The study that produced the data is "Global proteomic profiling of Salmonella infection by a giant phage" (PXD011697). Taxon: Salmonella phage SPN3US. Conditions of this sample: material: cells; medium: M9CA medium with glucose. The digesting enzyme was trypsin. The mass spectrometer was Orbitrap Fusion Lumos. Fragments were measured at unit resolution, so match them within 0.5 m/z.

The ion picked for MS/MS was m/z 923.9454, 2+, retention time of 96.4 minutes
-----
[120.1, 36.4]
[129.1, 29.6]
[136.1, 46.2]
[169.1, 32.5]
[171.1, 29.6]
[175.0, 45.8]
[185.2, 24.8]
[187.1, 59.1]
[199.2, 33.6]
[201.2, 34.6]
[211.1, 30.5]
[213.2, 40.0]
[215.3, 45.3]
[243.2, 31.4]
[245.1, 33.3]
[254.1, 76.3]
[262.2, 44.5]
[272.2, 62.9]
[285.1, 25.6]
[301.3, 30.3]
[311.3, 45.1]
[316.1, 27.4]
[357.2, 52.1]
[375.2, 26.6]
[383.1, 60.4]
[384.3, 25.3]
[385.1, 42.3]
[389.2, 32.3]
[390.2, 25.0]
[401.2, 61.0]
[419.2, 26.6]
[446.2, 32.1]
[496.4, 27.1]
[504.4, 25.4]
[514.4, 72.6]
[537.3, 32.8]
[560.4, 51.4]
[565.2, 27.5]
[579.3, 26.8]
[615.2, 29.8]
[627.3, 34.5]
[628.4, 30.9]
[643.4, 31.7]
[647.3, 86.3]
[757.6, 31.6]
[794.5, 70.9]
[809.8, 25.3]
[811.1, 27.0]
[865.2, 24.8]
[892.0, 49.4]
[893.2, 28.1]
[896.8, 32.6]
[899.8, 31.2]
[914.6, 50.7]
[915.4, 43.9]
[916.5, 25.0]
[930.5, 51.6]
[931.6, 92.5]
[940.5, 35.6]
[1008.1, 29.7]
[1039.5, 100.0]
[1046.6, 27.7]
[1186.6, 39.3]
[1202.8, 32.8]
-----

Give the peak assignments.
[(120.1, "imm(F)"), (175.0, "y1"), (262.2, "y2"), (272.2, "b3"), (375.2, "y3"), (385.1, "b4"), (446.2, "y4"), (496.4, "b5-H2O"), (514.4, "b5"), (560.4, "y6"), (643.4, "b6-H2O"), (647.3, "y7"), (794.5, "y8"), (1039.5, "y10"), (1186.6, "y11")]

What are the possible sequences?
GTIIEM(ox)FNMFSGGALSR
Reliability: 0.90
Could also be: GTIIEMFNM(ox)FSGGALSR (prob. 0.05)
The site of the modification is ambiguous.

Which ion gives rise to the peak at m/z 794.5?
The identity of the m/z 794.5 peak is y8: the last 8 residues (FSGGALSR), charge 1+.

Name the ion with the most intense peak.
m/z 1039.5 is y10: the last 10 residues (NMFSGGALSR), charge 1+.

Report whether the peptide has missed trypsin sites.
Missed cleavages: none.